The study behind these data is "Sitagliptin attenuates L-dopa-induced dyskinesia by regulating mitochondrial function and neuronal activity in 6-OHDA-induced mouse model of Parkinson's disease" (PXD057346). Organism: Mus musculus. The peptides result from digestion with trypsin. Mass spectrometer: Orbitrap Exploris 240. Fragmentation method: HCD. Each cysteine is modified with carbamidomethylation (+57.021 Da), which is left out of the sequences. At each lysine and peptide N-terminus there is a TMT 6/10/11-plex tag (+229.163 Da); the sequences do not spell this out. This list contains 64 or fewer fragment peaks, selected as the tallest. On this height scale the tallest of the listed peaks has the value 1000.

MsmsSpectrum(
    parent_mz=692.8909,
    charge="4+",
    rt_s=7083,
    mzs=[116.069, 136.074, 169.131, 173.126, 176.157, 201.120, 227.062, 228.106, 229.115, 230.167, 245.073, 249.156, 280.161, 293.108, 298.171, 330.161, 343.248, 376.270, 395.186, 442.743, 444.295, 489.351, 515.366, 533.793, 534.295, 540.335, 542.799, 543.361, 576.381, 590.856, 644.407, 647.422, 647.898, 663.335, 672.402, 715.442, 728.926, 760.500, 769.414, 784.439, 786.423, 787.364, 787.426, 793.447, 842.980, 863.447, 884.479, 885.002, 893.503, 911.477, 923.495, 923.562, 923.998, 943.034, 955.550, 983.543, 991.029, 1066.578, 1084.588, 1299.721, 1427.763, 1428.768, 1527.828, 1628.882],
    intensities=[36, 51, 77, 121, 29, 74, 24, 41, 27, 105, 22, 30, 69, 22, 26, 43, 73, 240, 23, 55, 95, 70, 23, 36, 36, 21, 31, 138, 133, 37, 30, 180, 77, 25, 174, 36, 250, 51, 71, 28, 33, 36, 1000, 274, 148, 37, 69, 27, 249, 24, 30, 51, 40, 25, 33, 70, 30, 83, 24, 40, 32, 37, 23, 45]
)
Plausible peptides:
- LTVEDPVTVEYITRYIASLK (prob. 99%)
Mods: only the fixed ones
Formula: C122[13C]8H212N26[15N]2O37
Explained intensity: 83%
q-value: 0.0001
Protein's organism: Mus musculus
Identified fragments:
imm(Y): 136.074
int TV-CO: 173.126
int TV: 201.120
int ED-H2O: 227.062
int VE: 229.115
whole tag: 230.167
int ED: 245.073
int PVT-H2O: 280.161
int EY: 293.108
int PVT: 298.171
int TVE: 330.161
b1: 343.248
y1: 376.270
b2: 444.295
y2: 489.351
a3: 515.366
int YITR: 534.295
y7 2+: 540.335
b3: 543.361
y3: 576.381
y8 2+: 590.856
a4: 644.407
y4: 647.422
b4: 672.402
y10 2+: 728.926
y5: 760.500
b5-H2O: 769.414
y11-H2O 2+: 784.439
b5: 787.426
y11 2+: 793.447
y12 2+: 842.980
b6: 884.479
y13 2+: 893.503
b14 2+: 923.495
y6: 923.562
b14 2+ isotope: 923.998
y14 2+: 943.034
a7: 955.550
b7: 983.543
b8-H2O: 1066.578
b8: 1084.588